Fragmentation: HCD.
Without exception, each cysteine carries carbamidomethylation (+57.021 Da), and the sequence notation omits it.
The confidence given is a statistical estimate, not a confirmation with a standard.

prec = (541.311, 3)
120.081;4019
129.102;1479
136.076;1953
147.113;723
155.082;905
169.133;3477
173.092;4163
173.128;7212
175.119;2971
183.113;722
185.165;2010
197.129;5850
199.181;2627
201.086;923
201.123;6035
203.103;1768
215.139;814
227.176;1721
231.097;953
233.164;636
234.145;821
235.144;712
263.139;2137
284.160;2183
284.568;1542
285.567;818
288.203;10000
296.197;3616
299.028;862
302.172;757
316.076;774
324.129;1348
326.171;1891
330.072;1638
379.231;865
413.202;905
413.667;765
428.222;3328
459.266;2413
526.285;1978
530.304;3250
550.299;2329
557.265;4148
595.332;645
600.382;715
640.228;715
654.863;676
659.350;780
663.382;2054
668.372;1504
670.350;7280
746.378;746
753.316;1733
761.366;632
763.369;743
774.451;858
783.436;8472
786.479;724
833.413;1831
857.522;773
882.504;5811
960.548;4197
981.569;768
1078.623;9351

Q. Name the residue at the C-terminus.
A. K (lysine).

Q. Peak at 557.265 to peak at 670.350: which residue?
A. It works out to 113.085, which fits leucine or isoleucine (L/I) (residue mass 113.084).

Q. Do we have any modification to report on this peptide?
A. No modifications to list.

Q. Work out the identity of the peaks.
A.
y10	1078.623
y7	783.436
y6	670.350
a2	173.128
b2	201.123
PV internal	197.129
y8	882.504
y5	557.265
b3-H2O	296.197
PV-CO internal	169.133
y4	428.222
IL-CO internal	199.181
SLT-H2O internal	284.160
b5-H2O	526.285
EPV internal	326.171
TE-CO internal	203.103
IL internal	227.176
y1-H2O	129.102
EGH internal	324.129
TE internal	231.097
y2	234.145
LT internal	215.139
y9	981.569
SLT internal	302.172
y1	147.113
b2-H2O	183.113
y12++	654.863
y11-H2O++	595.332

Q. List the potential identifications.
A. LSLTEPVVILEGHSK
Reliability: 99%

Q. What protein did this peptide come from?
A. Coronin-1C (CORO1C, Q9ULV4), residues 117 to 131.

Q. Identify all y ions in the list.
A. y1, y2, y4, y5, y6, y7, y8, y9, y10 and y12.

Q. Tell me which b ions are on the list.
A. b2.